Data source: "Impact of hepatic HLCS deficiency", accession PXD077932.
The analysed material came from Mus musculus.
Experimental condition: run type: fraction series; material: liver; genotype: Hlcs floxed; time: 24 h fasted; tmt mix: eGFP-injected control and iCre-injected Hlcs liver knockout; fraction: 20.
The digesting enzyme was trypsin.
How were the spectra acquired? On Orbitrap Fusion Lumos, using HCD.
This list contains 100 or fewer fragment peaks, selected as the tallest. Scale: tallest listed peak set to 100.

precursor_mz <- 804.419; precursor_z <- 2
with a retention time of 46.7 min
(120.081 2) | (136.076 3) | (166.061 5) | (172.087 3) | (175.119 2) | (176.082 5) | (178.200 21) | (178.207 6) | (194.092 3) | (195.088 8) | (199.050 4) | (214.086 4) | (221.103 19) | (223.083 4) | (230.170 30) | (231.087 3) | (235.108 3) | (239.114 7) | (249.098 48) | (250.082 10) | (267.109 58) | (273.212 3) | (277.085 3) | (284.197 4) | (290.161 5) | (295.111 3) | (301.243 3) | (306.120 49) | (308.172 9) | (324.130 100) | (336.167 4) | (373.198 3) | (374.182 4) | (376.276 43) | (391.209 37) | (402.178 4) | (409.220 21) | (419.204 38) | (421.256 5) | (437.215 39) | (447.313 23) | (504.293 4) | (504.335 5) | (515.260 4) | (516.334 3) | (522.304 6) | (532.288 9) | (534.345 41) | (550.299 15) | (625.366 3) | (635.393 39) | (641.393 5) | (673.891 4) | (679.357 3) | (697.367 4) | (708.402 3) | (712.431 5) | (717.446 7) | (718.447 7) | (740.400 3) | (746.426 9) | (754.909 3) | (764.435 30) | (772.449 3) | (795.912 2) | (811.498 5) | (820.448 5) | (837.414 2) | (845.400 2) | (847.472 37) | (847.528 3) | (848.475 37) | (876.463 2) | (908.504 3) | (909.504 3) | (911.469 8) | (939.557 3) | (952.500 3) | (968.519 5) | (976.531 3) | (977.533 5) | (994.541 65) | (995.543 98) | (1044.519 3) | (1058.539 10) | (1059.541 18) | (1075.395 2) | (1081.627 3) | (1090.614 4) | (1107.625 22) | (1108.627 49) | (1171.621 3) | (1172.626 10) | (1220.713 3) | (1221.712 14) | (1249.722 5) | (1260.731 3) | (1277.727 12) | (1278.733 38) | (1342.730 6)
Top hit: EHGLIFM(ox)ETSAK(tmt), firm, 99%
Modifications: oxidation on M7 and a TMT 6/10/11-plex tag on K12 | Chemical formula: C68[13C]4H115N16[15N]O22S | Monoisotopic mass: 1606.8228 Da | Intensity explained: 62% | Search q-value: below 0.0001 | Measured neutral mass: 1606.823 Da | Order not fixed by the main ion series: E1-H2
Peak identities: 376.276 is y1 +K(tmt) | 447.313 is y2 +A | 534.345 is y3 +S | 635.393 is y4 +T | 764.435 is y5 +E | 911.469 is y6 +M(ox) | 1058.539 is y7 +F | 1171.621 is y8 +I | 267.109 is b2 +EH | 324.130 is b3 +G | 437.215 is b4 +L | 550.299 is b5 +I | 697.367 is b6 +F | 516.334 is y3-H2O | 746.426 is y5-H2O | 847.472 is y6-CH4SO | 994.541 is y7-CH4SO | 1107.625 is y8-CH4SO | 1220.713 is y9-CH4SO | 1277.727 is y10-CH4SO | 249.098 is b2-H2O | 306.120 is b3-H2O | 419.204 is b4-H2O | 532.288 is b5-H2O | 679.357 is b6-H2O | 239.114 is a2 | 409.220 is a4 | 522.304 is a5 | 795.912 is p-NH3²⁺ | 195.088 is HG internal | 277.085 is M(ox)E internal | 284.197 is GLI internal | 295.111 is FM(ox) internal | 308.172 is HGL internal | 421.256 is HGLI internal | 120.081 is immonium F | 230.170 is tag ion | 848.475 is y6-CH4SO+i